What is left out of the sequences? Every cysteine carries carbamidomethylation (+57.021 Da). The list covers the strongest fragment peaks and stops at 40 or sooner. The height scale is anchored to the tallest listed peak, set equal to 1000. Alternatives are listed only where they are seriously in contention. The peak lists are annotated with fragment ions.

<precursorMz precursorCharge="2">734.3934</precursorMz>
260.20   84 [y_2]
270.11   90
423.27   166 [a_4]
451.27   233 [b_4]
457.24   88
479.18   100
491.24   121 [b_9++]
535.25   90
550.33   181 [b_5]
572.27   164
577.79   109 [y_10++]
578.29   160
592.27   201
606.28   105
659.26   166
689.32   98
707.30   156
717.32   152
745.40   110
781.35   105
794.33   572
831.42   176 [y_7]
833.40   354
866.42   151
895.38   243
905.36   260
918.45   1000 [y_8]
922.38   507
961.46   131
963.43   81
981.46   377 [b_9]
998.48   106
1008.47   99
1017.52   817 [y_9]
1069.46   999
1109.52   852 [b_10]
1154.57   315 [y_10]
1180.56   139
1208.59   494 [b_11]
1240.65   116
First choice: VTLHVSNDDQVIK
Reliability: 0.99
Mods: none; Chemical formula: C63H106N18O22; From protein: Alpha-glucan water dikinase-like N-terminal Ig-like domain-containing protein (PPAR00522_LOCUS11356, A0A7S0UXU7); Residues: 100-112

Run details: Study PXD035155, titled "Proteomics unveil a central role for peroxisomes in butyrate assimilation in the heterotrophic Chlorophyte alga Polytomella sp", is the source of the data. The sample under study is from Polytomella sp. SAG 198.80. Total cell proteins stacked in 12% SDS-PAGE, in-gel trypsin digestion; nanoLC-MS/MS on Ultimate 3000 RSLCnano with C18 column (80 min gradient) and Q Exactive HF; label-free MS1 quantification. The sample: strain: SAG 198.80; material: cells; medium: HAP medium with acetate (1 gC/L); time: exponential growth phase. The sample was digested using trypsin. The mass spectrometer was Q Exactive HF.